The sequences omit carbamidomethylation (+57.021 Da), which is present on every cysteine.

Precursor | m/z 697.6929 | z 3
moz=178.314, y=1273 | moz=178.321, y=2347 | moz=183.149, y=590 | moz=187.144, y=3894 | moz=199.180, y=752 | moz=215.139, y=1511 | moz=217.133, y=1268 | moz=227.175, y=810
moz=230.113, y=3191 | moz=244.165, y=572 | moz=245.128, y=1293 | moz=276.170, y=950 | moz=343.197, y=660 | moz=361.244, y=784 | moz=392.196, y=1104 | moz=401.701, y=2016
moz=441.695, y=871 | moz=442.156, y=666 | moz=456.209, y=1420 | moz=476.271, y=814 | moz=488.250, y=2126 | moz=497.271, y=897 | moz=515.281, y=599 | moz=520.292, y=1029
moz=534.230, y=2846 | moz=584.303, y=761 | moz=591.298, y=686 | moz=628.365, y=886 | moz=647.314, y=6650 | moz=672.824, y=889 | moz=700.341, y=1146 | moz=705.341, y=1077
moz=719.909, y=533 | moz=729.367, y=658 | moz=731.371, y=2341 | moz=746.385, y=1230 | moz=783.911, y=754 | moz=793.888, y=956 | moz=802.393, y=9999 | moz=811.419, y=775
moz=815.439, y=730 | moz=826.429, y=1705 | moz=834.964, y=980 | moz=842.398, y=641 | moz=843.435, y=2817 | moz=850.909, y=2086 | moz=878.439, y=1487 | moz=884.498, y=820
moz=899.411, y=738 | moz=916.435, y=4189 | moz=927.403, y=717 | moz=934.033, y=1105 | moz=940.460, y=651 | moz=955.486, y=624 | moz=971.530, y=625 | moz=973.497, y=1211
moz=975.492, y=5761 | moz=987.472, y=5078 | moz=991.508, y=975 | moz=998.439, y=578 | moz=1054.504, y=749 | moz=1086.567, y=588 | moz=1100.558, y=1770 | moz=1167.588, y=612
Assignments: 361.244 is y3 +TLK; 476.271 is y4 +D; 591.298 is y5 +D; 705.341 is y6 +N; 802.393 is y7 +P; 401.701 is y7^2; 916.435 is y8 +N; 987.472 is y9 +A; 1100.558 is y10 +L; 215.139 is b2 +TL; 343.197 is b3 +Q; 515.281 is b5 +TA; 628.365 is b6 +I; 991.508 is b9 +DTF; 899.411 is y8-NH3; 497.271 is b5-H2O; 826.429 is b8-H2O; 973.497 is b9-H2O; 187.144 is a2; 442.156 is int PNDD
Top hit: TLQTAIDTFLANPNDDTLK, probability 0.99
Mods: none
Formula: C91H147N23O33
Theoretical neutral mass: 2090.0532 Da
Mass error: +1.8 ppm
Matched intensity: 40%
Bond coverage: 12 of 18
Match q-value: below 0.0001
Neutral mass: 2090.057 Da
Order not shown by the fragments: T1-L2, T4-A5, D7-F9, T17-K19

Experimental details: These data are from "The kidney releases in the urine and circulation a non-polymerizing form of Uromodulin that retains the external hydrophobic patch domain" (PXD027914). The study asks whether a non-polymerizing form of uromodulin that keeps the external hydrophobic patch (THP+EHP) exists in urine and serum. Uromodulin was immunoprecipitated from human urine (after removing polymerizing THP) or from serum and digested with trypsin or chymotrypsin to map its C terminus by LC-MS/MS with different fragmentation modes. Sample details: organism: Homo sapiens; method: Orbitrap Fusion Lumos, trypsin digest, EThcD. Proteins were digested with trypsin. Fragmentation = HCD.